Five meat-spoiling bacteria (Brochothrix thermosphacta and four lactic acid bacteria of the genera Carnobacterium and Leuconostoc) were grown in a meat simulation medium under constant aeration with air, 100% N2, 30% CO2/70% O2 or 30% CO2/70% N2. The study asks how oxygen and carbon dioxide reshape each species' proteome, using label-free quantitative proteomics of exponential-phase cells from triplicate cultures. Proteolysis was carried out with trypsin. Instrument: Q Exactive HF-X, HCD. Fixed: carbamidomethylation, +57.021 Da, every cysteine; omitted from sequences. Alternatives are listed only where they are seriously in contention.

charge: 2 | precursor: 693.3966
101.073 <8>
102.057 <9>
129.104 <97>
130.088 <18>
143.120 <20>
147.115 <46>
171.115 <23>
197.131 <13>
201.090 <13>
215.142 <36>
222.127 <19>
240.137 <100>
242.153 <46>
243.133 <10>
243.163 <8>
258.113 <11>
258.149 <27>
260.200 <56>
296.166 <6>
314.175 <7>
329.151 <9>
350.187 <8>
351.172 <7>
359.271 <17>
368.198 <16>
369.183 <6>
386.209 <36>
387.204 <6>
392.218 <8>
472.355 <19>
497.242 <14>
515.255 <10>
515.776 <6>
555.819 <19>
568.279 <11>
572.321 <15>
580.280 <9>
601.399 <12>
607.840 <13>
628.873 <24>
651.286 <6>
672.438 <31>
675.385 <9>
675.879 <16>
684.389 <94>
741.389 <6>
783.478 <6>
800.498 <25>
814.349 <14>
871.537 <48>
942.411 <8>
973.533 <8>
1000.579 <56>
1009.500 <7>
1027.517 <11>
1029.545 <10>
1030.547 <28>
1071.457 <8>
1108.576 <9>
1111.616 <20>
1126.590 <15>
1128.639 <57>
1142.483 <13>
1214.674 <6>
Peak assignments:
b2-H2O	240.137
y1-H2O	129.104
p-H2O^2+	684.389
y10	1128.639
y2	260.200
y9	1000.579
y8	871.537
y1	147.115
b3	386.209
y6	672.438
b2	258.149
y7	800.498
y11^2+	628.873
y10-NH3	1111.616
y4	472.355
y10-H2O^2+	555.819
y1-NH3	130.088
y3	359.271
b3-H2O	368.198
b10	1126.590
b4-H2O	497.242
internal EA	201.090
y5	601.399
b9	1027.517
internal QE	258.113
b5-H2O	568.279
b4	515.255
b10-H2O	1108.576
internal QEA	329.151
a1	102.057
immonium Q	101.073
internal AEL	314.175
b9-H2O	1009.500
y7-NH3	783.478
b3-NH3	369.183
internal AEL-H2O	296.166
Potential peptides:
* EKQEAQAELVLK	almost certain
Modified residues: none
Molecular formula: C60H104N16O21
Theoretical neutral mass: 1384.7562 Da
Mass error: +16.2 ppm
Explained intensity: 72%
Backbone bonds with an ion: 11 of 11
Neutral mass: 1384.779 Da